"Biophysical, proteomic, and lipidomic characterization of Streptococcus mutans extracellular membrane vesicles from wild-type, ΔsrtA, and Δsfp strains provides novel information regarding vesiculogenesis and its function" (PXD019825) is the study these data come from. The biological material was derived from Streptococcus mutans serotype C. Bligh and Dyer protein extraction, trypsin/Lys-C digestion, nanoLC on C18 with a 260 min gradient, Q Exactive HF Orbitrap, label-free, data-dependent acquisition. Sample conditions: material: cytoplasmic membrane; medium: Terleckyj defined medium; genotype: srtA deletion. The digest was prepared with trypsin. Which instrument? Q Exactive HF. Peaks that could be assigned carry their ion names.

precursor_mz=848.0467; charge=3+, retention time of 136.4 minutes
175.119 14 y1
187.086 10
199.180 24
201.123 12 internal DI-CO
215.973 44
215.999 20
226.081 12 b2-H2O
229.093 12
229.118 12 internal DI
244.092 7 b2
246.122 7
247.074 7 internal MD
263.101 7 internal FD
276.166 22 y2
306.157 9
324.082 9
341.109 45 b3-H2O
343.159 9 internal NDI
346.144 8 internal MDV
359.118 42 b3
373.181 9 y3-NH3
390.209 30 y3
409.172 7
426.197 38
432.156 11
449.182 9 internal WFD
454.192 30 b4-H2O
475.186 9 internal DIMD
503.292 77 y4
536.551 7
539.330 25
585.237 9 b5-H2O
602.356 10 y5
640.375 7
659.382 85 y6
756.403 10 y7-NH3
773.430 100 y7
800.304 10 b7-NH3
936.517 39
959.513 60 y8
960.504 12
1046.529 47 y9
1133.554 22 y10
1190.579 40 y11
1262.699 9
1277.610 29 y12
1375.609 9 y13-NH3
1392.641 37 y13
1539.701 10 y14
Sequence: ENDIMDVWFDSGSSWNGVLNTR (99%)
Error: -1.9 ppm
Share of listed intensity explained: 74%
Cleavages seen: 16 of 21
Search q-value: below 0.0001
Protein: Isoleucine--tRNA ligase (ileS, Q8DVD3)
Protein positions: 521-542
Observed mass: 2541.118 Da